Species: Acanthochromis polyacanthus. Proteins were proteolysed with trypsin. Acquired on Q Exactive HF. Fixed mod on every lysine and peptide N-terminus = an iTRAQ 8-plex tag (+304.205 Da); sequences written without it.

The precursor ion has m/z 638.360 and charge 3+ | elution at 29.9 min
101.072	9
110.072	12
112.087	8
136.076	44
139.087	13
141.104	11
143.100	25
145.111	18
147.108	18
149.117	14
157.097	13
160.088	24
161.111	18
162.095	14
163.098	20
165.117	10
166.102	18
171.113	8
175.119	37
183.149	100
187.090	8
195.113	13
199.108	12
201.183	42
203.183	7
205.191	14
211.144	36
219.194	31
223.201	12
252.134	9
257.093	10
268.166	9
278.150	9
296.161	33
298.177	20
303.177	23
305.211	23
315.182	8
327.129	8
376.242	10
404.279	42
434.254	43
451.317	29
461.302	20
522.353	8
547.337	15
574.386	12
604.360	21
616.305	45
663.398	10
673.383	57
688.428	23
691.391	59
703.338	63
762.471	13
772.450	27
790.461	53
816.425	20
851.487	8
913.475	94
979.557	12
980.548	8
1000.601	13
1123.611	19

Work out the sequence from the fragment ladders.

The precursor's neutral mass is 1912.058 Da, given m/z 638.360 and charge 3+.

y-ion ladder, read starting at the C-terminus, from H2O plus a proton (19.018):
y1 175.119: +156.101 = R
y2 303.177: +128.058 = Q
y(n) 616.305: +313.128 = a gap that this step does not resolve
y(n) 703.338: +87.033 = S
y(n) 816.425: +113.087 = L/I
y(n) 913.475: +97.050 = P
y(n) 1123.611: +210.136 = tentatively L/I + P, order unknown
From: last y ion; to: whole peptide (MH+); difference: 789.45 = a gap that this step does not resolve

Start at 1.007 (a proton) and follow the b series from the N-terminus:
b1 434.254: +433.247 = E with the terminal +304.21
b2 547.337: +113.083 = L/I
b3 604.360: +57.023 = G
b4 691.391: +87.031 = S
b5 790.461: +99.070 = V
b7 1000.601: +210.140 = tentatively L/I + P, order unknown

Combined: ELGSV[gap 210.140]PLS[gap 313.128]QR. These steps give only the mass of each gap. L is written for L/I.

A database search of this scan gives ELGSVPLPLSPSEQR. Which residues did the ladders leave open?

210.140 = PL (calculated 210.137)
313.128 = PSE (calculated 313.127)
Total: 1912.057 Da calculated, 1912.058 Da from the precursor.

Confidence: 99%
Assigned peaks: 175.119 is y1; 303.177 is y2; 616.305 is y5; 703.338 is y6; 816.425 is y7; 913.475 is y8; 1123.611 is y10; 434.254 is b1; 547.337 is b2; 604.360 is b3; 691.391 is b4; 790.461 is b5; 1000.601 is b7; 673.383 is b4-H2O; 772.450 is b5-H2O; 663.398 is a4; 762.471 is a5; 298.177 is PLS internal; 101.072 is Imm-Q; 112.087 is Imm-R-NH3; 305.211 is whole tag